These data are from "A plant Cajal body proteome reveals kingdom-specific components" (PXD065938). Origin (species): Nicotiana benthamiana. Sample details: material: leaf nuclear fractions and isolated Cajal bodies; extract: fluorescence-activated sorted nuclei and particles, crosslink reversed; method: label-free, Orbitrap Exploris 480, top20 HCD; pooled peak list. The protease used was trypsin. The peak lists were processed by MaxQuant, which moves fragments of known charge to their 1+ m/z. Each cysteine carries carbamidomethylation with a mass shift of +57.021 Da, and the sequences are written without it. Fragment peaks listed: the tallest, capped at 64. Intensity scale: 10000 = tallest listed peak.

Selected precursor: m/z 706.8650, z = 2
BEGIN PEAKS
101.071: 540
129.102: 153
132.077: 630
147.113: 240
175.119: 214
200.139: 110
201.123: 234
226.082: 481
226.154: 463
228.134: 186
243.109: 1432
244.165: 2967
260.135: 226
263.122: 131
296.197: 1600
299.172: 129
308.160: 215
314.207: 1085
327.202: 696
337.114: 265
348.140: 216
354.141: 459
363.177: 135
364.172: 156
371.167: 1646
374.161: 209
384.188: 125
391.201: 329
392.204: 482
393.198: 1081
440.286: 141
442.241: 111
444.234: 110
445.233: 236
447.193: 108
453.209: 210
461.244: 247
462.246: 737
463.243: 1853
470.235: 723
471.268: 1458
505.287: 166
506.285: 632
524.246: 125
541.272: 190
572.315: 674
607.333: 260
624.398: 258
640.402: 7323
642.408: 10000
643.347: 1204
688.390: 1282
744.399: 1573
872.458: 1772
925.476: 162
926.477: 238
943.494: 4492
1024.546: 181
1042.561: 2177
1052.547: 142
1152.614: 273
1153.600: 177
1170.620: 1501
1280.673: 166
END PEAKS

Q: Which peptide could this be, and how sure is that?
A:
#1 NQQVAQTATPQAR, probability 0.99

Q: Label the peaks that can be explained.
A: 943.494 = y9; 1042.561 = y10; 463.243 = y9-18^2+; 872.458 = y8; 371.167 = b3; 744.399 = y7; 1170.620 = y11; 471.268 = y4; 243.109 = b2; 643.347 = y6; 470.235 = b4; 572.315 = y5; 101.071 = imm(Q); 226.082 = b2-17; 354.141 = b3-17; 1152.614 = y11-18; 926.477 = y9-17; 175.119 = y1; 453.209 = b4-17; 541.272 = b5; 228.134 = QV internal; 1024.546 = y10-18; 1153.600 = y11-17; 1280.673 = y12-18; 925.476 = y9-18; 299.172 = QVA internal; 524.246 = b5-17; 442.241 = a4; 200.139 = QV-28 internal